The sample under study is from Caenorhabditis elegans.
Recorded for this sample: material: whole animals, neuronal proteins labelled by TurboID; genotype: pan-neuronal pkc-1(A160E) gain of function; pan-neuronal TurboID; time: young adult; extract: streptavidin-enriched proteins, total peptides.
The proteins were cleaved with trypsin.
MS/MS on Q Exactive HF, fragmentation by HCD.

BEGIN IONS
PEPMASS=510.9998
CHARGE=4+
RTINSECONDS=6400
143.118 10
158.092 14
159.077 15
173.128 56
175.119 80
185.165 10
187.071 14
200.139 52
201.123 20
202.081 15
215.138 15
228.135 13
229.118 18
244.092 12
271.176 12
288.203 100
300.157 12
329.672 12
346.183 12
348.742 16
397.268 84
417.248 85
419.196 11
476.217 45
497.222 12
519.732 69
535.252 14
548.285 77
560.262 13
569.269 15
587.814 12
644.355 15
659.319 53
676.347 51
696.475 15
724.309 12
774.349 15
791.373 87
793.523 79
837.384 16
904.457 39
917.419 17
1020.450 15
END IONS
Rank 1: KHDNDNLNSVIDQMELR (very strong)
Modifications: none; Formula: C83H137N27O31S; Calculated mass: 2039.9695 Da; Explained intensity: 69%; Bond coverage: 10 of 16; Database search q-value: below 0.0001; Protein: ABC transporter, class E (abce-1, Q9U2K8); Protein positions: 202-218; Species: Caenorhabditis elegans; Residues whose order the peaks leave open: K1-L7
Annotated peaks: 175.119 y1, 288.203 y2, 417.248 y3, 548.285 y4, 676.347 y5, 791.373 y6, 904.457 y7, 837.384 b7, 419.196 b7++, 476.217 b8++, 519.732 b9++, 569.269 b10++, 158.092 y1-NH3, 271.176 y2-NH3, 659.319 y5-NH3, 329.672 y5-H2O++, 774.349 y6-NH3, 1020.450 b9-H2O, 560.262 b10-H2O++, 200.139 int NL-CO, 201.123 int ID-CO, 202.081 int NS, 228.135 int NL, 229.118 int ID, 244.092 int DQ